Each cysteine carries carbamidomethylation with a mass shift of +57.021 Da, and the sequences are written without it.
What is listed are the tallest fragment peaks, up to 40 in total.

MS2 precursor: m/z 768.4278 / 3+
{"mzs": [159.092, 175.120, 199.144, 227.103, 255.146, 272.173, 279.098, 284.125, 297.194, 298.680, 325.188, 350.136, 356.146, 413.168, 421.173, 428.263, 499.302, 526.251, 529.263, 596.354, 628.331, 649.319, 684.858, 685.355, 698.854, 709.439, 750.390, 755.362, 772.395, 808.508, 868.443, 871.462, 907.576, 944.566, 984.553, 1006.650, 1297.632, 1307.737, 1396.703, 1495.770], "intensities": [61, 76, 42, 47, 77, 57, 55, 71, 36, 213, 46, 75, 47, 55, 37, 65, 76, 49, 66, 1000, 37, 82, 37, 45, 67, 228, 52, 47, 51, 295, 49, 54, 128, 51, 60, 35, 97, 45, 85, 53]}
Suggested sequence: GPEELSAAIKDADVVVIPAGVPR
Reliability: high
Lower-ranked matches: none
Mods: none
Explained intensity: 81%
Backbone bonds with an ion: 15 of 22
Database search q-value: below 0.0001
Ions assigned: 596.354 [y6]; 808.508 [y8]; 709.439 [y7]; 298.680 [y6^2]; 907.576 [y9]; 1297.632 [b13]; 1396.703 [b14]; 649.319 [b13^2]; 255.146 [y2-NH3]; 499.302 [y5]; 175.120 [y1]; 284.125 [b3]; 698.854 [b14^2]; 428.263 [y4]; 272.173 [y2]; 413.168 [b4]; 1495.770 [b15]; 868.443 [b9]; 526.251 [b5]; 356.146 [PEE internal]; 227.103 [PE internal]; 755.362 [b8]; 325.188 [PAGV internal]; 1307.737 [y13]; 199.144 [VV internal]; 1006.650 [y10]

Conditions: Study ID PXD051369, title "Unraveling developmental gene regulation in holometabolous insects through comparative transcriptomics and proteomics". The analysed material came from Bombyx mori. Experimental condition: material: whole animal; time: pupa, day 3 post-pupation; stage: pupa. Proteins were cut into peptides with trypsin. Setup: Orbitrap Exploris 480, HCD.